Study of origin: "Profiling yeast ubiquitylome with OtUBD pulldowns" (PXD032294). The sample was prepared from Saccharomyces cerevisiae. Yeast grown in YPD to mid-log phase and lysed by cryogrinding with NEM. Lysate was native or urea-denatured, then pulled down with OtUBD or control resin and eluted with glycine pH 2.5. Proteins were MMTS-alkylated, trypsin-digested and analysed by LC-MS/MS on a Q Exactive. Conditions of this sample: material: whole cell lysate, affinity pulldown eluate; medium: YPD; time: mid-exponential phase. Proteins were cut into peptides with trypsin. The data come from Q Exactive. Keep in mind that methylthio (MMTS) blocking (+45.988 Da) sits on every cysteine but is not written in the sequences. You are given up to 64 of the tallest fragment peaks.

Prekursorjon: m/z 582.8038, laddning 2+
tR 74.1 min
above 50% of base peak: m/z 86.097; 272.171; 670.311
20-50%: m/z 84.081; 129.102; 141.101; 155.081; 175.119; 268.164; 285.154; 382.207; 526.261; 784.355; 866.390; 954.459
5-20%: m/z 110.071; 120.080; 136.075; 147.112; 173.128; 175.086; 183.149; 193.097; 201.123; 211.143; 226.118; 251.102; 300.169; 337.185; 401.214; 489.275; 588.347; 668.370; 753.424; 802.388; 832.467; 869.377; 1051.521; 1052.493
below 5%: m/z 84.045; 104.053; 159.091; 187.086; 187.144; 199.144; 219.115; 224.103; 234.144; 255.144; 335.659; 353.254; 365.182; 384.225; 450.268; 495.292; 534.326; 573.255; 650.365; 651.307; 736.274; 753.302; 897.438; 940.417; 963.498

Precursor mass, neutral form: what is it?
Result 1163.593 Da; calc: (m/z − 1.00728) × 2.

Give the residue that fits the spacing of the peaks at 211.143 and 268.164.
The step is 57.021; glycine (G) has residue mass 57.021 and matches it.

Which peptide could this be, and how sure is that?
IPGLNPGDEPR, confident, 99%

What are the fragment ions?
84.045,imm E-H2O
86.097,imm L/I
155.081,PG internal
175.119,y1
183.149,a2
211.143,b2
255.144,y2-NH3
268.164,b3
272.171,y2
285.154,GLN internal
335.659,y6^2+
382.207,PGLN internal
401.214,y3
495.292,b5
526.261,y10^2+
573.255,y5
670.311,y6
784.355,y7
897.438,y8
954.459,y9
1051.521,y10

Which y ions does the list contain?
y1, y2, y3, y5, y6, y7, y8, y9 and y10.

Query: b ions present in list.
b2, b3 and b5.

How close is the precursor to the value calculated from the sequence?
We calculate m/z 582.8040, so the error is -0.4 ppm.

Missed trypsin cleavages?
Zero.